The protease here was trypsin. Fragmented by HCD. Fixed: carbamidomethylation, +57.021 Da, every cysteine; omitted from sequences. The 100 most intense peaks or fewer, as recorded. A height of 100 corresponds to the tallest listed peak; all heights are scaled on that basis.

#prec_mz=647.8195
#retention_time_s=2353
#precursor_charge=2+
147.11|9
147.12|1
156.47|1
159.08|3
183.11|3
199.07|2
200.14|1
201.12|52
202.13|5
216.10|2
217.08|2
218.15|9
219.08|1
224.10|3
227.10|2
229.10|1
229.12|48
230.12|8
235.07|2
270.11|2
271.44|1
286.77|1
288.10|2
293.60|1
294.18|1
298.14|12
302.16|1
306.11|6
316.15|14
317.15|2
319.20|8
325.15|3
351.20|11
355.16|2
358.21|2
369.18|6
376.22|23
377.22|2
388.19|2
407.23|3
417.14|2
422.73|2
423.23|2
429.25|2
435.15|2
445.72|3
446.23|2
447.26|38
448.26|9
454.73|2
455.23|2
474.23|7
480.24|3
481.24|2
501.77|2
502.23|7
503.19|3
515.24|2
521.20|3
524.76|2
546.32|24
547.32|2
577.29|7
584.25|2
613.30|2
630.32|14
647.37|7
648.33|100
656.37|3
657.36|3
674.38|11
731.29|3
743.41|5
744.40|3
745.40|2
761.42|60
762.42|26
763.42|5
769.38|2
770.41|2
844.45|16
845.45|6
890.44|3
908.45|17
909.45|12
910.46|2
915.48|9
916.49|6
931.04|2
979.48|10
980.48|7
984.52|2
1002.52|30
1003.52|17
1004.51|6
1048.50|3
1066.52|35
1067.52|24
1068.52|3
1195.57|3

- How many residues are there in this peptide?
  A total of 13 residues.

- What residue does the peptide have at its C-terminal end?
  Residue: lysine (K).

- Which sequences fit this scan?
  VESAM[Oxidation]SQVAGTAK
Confidence: almost certain, 99%

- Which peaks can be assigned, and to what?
  * 761.42 = y(8)
* 201.12 = a(2)
* 229.12 = b(2)
* 447.26 = y(5)
* 1066.52 = y(11)
* 1002.52 = y(11)-CH4SO
* 762.42 = y(8) 13C
* 1067.52 = y(11) 13C
* 546.32 = y(6)
* 376.22 = y(4)
* 1003.52 = y(11)-CH4SO 13C
* 908.45 = y(9)
* 844.45 = y(9)-CH4SO
* 316.15 = b(3)
* 298.14 = b(3)-H2O
* 909.45 = y(9) 13C
* 674.38 = y(7)
* 979.48 = y(10)
* 147.11 = y(1)
* 915.48 = y(10)-CH4SO
* 218.15 = y(2)
* 448.26 = y(5) 13C
* 319.20 = y(3)
* 230.12 = b(2) 13C
* 980.48 = y(10) 13C
* 306.11 = internal SAM[Oxidation]
* 845.45 = y(9)-CH4SO 13C
* 916.49 = y(10)-CH4SO 13C
* 369.18 = b(4)-H2O
* 202.13 = a(2) 13C
* 763.42 = y(8) 13C2
* 743.41 = y(8)-H2O
* 1068.52 = y(11) 13C2
* 159.08 = internal SA
* 445.72 = y(9)-H2O++
* 731.29 = b(7)-H2O
* 890.44 = y(9)-H2O
* 657.36 = y(7)-NH3
* 656.37 = y(7)-H2O
* 744.40 = y(8)-NH3
* 1195.57 = y(12)
* 1048.50 = y(11)-H2O
* 429.25 = y(5)-H2O
* 547.32 = y(6) 13C
* 377.22 = y(4) 13C
* 358.21 = y(4)-H2O
* 745.40 = y(8)-NH3 13C
* 524.76 = y(11)-H2O++
* 481.24 = y(10)-H2O++
* 216.10 = internal SQ
* 235.07 = internal M[Oxidation]S
* 910.46 = y(9) 13C2
* 435.15 = internal ESAM[Oxidation]
* 454.73 = y(9)++
* 446.23 = y(9)-H2O++ 13C
* 199.07 = internal ES-H2O
* 422.73 = y(9)-CH4SO++
* 288.10 = internal SAM[Oxidation]-H2O
* 217.08 = internal ES
* 423.23 = y(9)-CH4SO++ 13C
* 317.15 = b(3) 13C
* 219.08 = internal AM[Oxidation]
* 200.14 = y(2)-H2O

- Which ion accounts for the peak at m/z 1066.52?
  The peak at m/z 1066.52 is y(11): the last 11 residues (SAMSQVAGTAK), charge 1+.

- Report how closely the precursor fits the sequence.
  The calculated value is m/z 647.8190, and the resulting error is +0.8 ppm.

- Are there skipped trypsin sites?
  The peptide contains none.